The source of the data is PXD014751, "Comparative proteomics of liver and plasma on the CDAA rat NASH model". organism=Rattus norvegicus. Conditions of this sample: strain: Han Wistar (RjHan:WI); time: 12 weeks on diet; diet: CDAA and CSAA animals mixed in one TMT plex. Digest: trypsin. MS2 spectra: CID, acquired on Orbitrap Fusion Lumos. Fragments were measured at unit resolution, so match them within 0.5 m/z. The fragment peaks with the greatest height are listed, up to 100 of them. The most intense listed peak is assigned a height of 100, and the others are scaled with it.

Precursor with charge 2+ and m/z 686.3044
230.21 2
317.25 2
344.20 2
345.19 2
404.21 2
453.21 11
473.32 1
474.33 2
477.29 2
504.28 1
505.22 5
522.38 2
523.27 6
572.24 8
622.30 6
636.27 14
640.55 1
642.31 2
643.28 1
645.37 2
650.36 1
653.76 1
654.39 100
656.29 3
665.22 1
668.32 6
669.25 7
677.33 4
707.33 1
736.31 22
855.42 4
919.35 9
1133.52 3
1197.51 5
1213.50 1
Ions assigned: y3 at 453.21; y6 at 736.31; b4 at 636.27; b5 at 707.33; b7 at 919.35; b9 at 1197.51; parent-H2O^2+ at 677.33
Ranked matches:
- (+229.16)-SM(+15.99)GDAPDYDR (99%)
Modified residues: a TMT 6/10/11-plex tag on the N-terminus and oxidation on M2
Molecular formula: C53[13C]4H87N14[15N]O22S
Monoisotopic mass: 1370.5975 Da
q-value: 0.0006
Precursor neutral mass: 1370.594 Da